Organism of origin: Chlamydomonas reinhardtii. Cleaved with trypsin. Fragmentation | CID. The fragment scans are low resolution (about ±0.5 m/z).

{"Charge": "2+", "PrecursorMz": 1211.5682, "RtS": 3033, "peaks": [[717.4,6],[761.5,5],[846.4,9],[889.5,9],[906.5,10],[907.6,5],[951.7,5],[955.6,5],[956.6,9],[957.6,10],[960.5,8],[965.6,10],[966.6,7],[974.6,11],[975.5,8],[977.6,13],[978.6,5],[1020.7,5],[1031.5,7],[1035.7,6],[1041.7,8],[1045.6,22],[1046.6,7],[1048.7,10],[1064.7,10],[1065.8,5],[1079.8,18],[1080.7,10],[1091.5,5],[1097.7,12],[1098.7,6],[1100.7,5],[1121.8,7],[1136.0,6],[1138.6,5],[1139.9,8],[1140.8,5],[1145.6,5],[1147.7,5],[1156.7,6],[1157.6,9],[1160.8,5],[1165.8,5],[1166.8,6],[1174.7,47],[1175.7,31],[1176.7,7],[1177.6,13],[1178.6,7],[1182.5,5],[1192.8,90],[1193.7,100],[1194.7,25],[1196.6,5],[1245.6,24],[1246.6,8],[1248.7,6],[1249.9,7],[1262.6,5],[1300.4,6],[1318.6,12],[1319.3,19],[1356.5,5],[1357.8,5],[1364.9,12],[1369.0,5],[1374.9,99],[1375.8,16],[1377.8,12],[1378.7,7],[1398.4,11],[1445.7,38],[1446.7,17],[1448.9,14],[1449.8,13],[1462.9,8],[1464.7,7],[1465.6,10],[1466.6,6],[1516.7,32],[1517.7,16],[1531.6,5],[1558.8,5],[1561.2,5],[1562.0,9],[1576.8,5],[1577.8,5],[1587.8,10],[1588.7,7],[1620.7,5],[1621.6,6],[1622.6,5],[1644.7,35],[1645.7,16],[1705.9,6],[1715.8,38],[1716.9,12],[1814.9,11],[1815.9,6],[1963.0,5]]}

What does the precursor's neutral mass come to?
Computed: 2421.122 Da. Method: (m/z − 1.00728) × 2.

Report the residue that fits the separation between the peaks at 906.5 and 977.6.
The gap amounts to 71.1; the matching residue is alanine (A) at residue mass 71.0.

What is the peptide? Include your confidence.
AFNQFVAGAAAEAEAQEQENQAK
ID confidence: almost certain
Lower-ranked matches: none close

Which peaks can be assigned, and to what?
- y(6), 717.4
- b(7)-NH3, 761.5
- y(7), 846.4
- b(9)-NH3, 889.5
- b(9), 906.5
- b(9) iso1, 907.6
- b(10)-NH3, 960.5
- y(8), 974.6
- y(8) iso1, 975.5
- b(10), 977.6
- b(10) iso1, 978.6
- b(11)-NH3, 1031.5
- y(9), 1045.6
- y(9) iso1, 1046.6
- b(11), 1048.7
- y(10)-H2O, 1156.7
- y(10)-NH3, 1157.6
- y(10), 1174.7
- y(10) iso1, 1175.7
- b(12), 1177.6
- b(12) iso1, 1178.6
- y(11), 1245.6
- y(11) iso1, 1246.6
- b(13), 1248.7
- y(12), 1374.9
- y(12) iso1, 1375.8
- b(14), 1377.8
- b(14) iso1, 1378.7
- y(13), 1445.7
- y(13) iso1, 1446.7
- y(14), 1516.7
- y(14) iso1, 1517.7
- b(16)-H2O, 1558.8
- b(16), 1576.8
- b(16) iso1, 1577.8
- y(15), 1587.8
- y(15) iso1, 1588.7
- y(16), 1644.7
- y(16) iso1, 1645.7
- b(17), 1705.9
- y(17), 1715.8
- y(17) iso1, 1716.9
- y(18), 1814.9
- b(19), 1963.0

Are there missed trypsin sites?
Count: 0.

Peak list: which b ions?
b9, b10, b11, b12, b13, b14, b16, b17 and b19.

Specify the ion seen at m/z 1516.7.
The annotation at m/z 1516.7 is y(14), which stands for the last 14 residues (AAEAEAQEQENQAK), charge 1+.

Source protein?
Meiosis-specific nuclear structural protein 1 (CHLRE_17g737100v5, A0A2K3CRG7), residues 168 to 190.